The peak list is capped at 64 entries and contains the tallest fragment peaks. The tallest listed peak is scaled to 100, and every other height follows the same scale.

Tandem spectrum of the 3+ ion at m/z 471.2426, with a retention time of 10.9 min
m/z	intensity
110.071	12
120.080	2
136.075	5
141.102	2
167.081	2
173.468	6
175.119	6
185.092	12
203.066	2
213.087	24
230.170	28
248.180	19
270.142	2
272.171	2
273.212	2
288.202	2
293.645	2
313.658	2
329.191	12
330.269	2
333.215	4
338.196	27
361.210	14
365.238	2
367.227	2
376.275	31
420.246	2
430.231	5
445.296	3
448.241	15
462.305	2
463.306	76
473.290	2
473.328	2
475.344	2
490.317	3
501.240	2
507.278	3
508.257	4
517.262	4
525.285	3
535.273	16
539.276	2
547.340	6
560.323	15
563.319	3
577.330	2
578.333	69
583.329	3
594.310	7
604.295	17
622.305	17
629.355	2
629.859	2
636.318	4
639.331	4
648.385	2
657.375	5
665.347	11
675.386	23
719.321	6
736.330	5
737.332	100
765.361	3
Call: (+229.16)-MSSSDPDSK(+229.16), near certain
Molecular formula: C52[13C]8H100N12[15N]2O22S; Mass error: -0.5 ppm; Backbone bonds with an ion: 8 of 8; Protein match: Tyrosine--tRNA ligase (CTHT_0045260, G0S9B8); Protein's organism: Chaetomium thermophilum; Order not fixed by the main ion series: none
Peak assignments: b5 737.332, y2 463.306, y3 578.333, y1 376.275, intact tag 230.170, y4^2+ 338.196, int(DP) 213.087, y4 675.386, b4 622.305, b4-H2O 604.295, b3 535.273, y3-H2O 560.323, b2 448.241, b1 361.210, y4-H2O^2+ 329.191, int(DP-CO) 185.092, a4 594.310, b5-H2O 719.321, y4-H2O 657.375, b2-H2O 430.231, b3-H2O 517.262, a1 333.215, a3 507.278, y2-H2O 445.296, int(SD) 203.066, a2 420.246
Probable co-eluting peptide: (+229.16)-YDQETGNK(+229.16) (3+, m/z 471.58): y2 490.317, b2 508.257, y3 547.340, b3 636.318, y4 648.385, b4 765.361

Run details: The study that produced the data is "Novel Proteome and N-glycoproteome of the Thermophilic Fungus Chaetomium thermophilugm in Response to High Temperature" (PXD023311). Species: Thermochaetoides thermophila. Sample conditions: strain: CGMCC 3.17990; material: mycelium; medium: CCM medium; time: 3 days growth; temperature: 30, 50 and 55 °C mixed in one TMT set; fraction: 6. Digest: trypsin. Fragment spectra were generated by HCD and measured on Q Exactive Plus.